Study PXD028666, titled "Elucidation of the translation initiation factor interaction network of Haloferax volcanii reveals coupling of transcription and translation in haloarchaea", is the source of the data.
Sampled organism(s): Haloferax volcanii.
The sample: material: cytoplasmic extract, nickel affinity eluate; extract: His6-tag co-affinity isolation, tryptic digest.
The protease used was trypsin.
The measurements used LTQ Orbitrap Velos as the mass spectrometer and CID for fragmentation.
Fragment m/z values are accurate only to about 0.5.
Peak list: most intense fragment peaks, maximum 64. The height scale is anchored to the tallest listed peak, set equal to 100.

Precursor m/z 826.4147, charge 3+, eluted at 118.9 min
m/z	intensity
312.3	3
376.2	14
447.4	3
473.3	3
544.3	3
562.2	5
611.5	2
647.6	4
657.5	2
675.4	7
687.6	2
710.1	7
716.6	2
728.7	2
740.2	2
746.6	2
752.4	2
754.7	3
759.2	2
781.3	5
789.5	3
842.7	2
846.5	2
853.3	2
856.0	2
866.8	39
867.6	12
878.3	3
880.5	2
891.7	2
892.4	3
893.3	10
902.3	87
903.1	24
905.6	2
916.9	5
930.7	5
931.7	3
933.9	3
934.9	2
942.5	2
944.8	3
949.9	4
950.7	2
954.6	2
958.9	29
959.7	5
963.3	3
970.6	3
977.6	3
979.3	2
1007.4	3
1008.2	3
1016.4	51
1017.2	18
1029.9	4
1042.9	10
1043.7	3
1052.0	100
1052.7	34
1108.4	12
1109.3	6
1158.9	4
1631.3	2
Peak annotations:
ion	m/z
b3	376.2
b4	447.4
b5-H2O	544.3
b5	562.2
b6-H2O	657.5
b6	675.4
y12++	710.1
y6	716.6
b7	746.6
y15++	866.8
y16-H2O++	893.3
y16++	902.3
y8	930.7
y8 isotope	931.7
y17++	958.9
y18++	1016.4
y9	1029.9
y19-H2O++	1042.9
y19++	1052.0
y20++	1108.4
y10	1158.9
Likeliest peptide: M[Oxidation]DIADIATPDFIEVDVNERLGK (99%)
Theoretical neutral mass: 2476.2156 Da
Mass error: +2.7 ppm
Bond coverage: 11 of 21
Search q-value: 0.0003
Precursor neutral mass: 2476.222 Da